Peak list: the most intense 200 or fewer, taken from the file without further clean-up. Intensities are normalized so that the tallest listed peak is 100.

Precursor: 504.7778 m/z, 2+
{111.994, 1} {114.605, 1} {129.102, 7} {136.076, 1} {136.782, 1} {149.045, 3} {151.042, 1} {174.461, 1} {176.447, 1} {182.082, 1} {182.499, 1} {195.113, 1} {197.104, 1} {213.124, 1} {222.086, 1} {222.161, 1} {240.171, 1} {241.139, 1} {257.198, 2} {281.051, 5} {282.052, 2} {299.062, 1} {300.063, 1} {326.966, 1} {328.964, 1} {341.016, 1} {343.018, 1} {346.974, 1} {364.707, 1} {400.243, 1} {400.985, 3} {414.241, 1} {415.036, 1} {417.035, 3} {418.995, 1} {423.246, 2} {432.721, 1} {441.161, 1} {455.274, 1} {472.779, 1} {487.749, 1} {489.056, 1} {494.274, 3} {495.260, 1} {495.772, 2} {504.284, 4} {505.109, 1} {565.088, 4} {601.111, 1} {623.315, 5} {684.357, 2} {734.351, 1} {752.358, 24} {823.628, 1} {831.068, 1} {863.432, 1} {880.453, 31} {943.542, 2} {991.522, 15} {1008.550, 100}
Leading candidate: KKEEGRVY
Chance of being right: 99%
Molecular formula: C44H73N13O14
Theoretical neutral mass: 1007.5400 Da
Precursor error: +1.0 ppm
Bonds covered: 6 of 7
Observed mass: 1007.541 Da
Fragment annotation: y1 182.082, y4 494.274, y5 623.315, y6 752.358, y7 880.453, b2 257.198, b6++ 364.707, b7++ 414.241, y6-H2O 734.351, y7-NH3 863.432, b2-NH3 240.171, precursor-H2O++ 495.772, precursor 1008.550, immonium Y 136.076

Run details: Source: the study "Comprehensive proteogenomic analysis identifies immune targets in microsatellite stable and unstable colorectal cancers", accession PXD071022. The sample is from Homo sapiens. The sample: material: primary tumor tissue (colon); clinical group: colorectal adenocarcinoma; extract: HLA class I peptides (W6/32 immunoprecipitation). Keep in mind that nobody digested this sample with a protease before measuring it. Measurements were performed with Orbitrap Ascend as the instrument.